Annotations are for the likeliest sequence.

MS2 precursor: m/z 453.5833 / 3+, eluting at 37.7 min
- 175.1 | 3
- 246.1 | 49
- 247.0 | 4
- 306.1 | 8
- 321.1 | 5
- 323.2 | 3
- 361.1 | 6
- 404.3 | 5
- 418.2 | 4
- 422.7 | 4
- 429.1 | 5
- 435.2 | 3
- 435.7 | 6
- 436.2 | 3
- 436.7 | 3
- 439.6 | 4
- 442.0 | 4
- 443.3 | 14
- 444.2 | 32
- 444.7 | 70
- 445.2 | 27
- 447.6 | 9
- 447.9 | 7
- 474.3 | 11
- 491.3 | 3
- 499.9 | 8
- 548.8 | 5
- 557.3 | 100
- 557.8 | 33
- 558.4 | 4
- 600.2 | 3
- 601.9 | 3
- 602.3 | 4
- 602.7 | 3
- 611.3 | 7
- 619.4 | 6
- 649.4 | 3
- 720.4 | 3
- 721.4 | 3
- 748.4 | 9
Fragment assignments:
m/z 175.1: y1 +R
m/z 246.1: y2 +A
m/z 361.1: y3 +D
m/z 474.3: y4 +L
m/z 611.3: y5 +H
m/z 306.1: y5++
m/z 404.3: b1 +(+304.21)-V
m/z 491.3: b2 +S
m/z 619.4: b3 +Q
m/z 748.4: b4 +E
m/z 443.3: b5++ +H
m/z 499.9: b6++ +L
m/z 557.3: b7++ +D
m/z 447.6: precursor-H2O+++
Candidate sequences:
  (+304.21)-VSQEHLDAR, probability 99%
Modified residues: a TMTpro tag on the N-terminus
Mass error: +0.4 ppm
Share of listed intensity explained: 49%
From protein: Transcriptional regulator, TetR family (KY5_0366c, A0A291Q1L8)
Species: Streptomyces formicae
Order not fixed by the main ion series: none

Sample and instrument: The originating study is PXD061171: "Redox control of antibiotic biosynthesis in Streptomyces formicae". Sample source (organism): Streptomyces formicae. Conditions of this sample: material: whole-cell biomass; medium: SFM agar; time: 5 days growth. Protease: trypsin. The peptide ions were fragmented by CID; the mass spectrometer was Orbitrap Eclipse. Fragment m/z values are accurate only to about 0.5.